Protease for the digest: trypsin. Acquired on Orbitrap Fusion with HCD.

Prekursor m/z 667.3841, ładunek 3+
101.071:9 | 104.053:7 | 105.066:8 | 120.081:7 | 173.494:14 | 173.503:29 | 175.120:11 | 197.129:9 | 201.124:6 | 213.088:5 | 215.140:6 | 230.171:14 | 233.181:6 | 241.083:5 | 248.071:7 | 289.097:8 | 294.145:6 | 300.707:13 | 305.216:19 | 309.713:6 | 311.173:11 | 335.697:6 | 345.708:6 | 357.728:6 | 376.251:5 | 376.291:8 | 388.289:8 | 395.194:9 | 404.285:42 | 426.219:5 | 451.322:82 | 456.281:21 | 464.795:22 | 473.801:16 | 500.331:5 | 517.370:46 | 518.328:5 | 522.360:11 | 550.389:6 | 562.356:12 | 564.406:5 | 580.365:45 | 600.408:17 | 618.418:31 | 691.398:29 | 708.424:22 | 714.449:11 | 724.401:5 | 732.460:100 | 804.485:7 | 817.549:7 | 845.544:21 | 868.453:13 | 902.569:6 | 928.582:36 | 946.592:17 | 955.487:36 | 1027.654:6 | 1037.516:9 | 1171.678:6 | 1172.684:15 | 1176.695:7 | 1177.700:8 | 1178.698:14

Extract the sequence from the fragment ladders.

For precursor m/z 667.3841 and charge 3+: neutral mass 1999.130 Da.

The y-ion series, read from the C-terminus, with a start of 19.018 (water plus a proton):
y1 451.322: +432.304 = K(+304.21)
y2 580.365: +129.043 = E
y3 708.424: +128.059 = Q
y4 868.453: +160.029 = C(+57.02)
y5 955.487: +87.034 = S
Interval from the last y ion to the full peptide (MH+): 1044.65 = an unread stretch

Start at 1.007 (a proton) and follow the b series from the N-terminus:
b1 404.285: +403.278 = V with the terminal +304.21
b2 517.370: +113.085 = L/I
b3 618.418: +101.048 = T
b4 732.460: +114.042 = N
b5 845.544: +113.084 = L/I
b6 946.592: +101.048 = T

The complement of y 955.487 lies 99.07 from b 946.592: V

(+304.21)-VLTNITVSC(+57.02)QEK(+304.21) is the matched peptide, and its calculated mass is 1999.127 Da. Caveat: nothing in these steps tells L from I.

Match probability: 99%
Ions assigned: 101.071 is imm(Q), 197.129 is internal-LT-H2O, 201.124 is internal-TV, 215.140 is internal-LT, 248.071 is internal-SC(+57.02), 289.097 is internal-C(+57.02)Q, 305.216 is whole tag, 345.708 is y3-H2O++, 376.291 is a1, 404.285 is b1, 426.219 is y4-NH3++, 451.322 is y1, 517.370 is b2, 562.356 is y2-H2O, 580.365 is y2, 600.408 is b3-H2O, 618.418 is b3, 691.398 is y3-NH3, 708.424 is y3, 714.449 is b4-H2O, 732.460 is b4, 817.549 is a5, 845.544 is b5, 868.453 is y4, 928.582 is b6-H2O, 946.592 is b6, 955.487 is y5, 1027.654 is b7-H2O